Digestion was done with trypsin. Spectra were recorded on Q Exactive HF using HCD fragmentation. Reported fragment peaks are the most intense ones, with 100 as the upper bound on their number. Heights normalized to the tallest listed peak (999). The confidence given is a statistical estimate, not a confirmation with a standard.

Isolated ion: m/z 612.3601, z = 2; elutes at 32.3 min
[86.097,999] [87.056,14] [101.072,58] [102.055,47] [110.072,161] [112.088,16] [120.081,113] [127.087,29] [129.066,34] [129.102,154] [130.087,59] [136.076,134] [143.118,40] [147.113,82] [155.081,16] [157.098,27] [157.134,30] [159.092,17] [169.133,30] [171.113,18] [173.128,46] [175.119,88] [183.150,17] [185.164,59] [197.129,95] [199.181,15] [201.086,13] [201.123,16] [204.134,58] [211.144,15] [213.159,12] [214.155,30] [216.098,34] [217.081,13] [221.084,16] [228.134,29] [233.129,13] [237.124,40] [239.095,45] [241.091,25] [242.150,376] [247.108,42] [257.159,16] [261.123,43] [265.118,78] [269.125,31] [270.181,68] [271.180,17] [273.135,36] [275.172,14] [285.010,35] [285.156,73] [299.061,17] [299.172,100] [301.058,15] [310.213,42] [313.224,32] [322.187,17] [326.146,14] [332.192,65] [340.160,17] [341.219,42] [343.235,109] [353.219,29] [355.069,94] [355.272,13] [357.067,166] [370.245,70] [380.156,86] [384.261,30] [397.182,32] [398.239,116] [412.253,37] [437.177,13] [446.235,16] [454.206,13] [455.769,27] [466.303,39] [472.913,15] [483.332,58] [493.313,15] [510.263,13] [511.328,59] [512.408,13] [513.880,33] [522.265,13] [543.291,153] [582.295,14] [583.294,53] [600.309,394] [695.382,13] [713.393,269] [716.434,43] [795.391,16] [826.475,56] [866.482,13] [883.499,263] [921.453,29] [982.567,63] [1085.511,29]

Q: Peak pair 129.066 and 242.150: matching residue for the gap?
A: Gap: 113.084 | Match: leucine or isoleucine (L/I) | Residue mass: 113.084

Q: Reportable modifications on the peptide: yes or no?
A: Negative.

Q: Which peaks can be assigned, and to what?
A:
147.113,y1
204.134,y2
275.172,y3
332.192,y4
446.235,y5
543.291,y6
600.309,y7
713.393,y8
826.475,y9
883.499,y10
982.567,y11
129.066,b2
242.150,b3
341.219,b4
398.239,b5
511.328,b6
129.102,y1-H2O
130.087,y1-NH3
257.159,y3-H2O
493.313,b6-H2O
101.072,a2
214.155,a3
313.224,a4
370.245,a5
483.332,a6
127.087,int(GP-CO)
143.118,int(GI-CO)
155.081,int(GP)
157.098,int(VG)
171.113,int(GI)
185.164,int(IV-CO)
213.159,int(IV)
269.125,int(GPN)
270.181,int(IVG)
326.146,int(GPNG)
340.160,int(PNGA)
397.182,int(PNGAG)
86.097,imm(L/I)
87.056,imm(N)

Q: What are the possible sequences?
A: GAIVGIIGPNGAGK (confidence 0.99)

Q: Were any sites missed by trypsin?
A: Missed sites: 0.